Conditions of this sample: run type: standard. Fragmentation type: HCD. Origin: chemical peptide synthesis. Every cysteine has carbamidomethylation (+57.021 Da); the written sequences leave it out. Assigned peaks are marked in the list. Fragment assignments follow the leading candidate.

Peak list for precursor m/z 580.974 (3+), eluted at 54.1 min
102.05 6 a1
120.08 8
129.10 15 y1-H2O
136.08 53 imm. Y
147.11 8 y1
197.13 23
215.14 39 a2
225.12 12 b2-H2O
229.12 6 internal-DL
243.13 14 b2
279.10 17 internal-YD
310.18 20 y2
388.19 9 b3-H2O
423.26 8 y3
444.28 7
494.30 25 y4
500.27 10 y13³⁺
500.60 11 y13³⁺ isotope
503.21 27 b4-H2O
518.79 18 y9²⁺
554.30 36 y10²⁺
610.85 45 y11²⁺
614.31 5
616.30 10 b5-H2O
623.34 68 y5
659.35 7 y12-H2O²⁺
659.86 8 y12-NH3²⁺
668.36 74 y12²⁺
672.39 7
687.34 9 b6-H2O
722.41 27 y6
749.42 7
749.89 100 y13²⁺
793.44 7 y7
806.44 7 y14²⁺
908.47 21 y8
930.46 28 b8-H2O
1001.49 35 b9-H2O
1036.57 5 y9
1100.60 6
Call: ELYDLAKDAVEALYK
Confidence: 99%
Chemical formula: C80H125N17O26; Theoretical neutral mass: 1739.8982 Da; Bonds covered: 14 of 14; Measured neutral mass: 1739.900 Da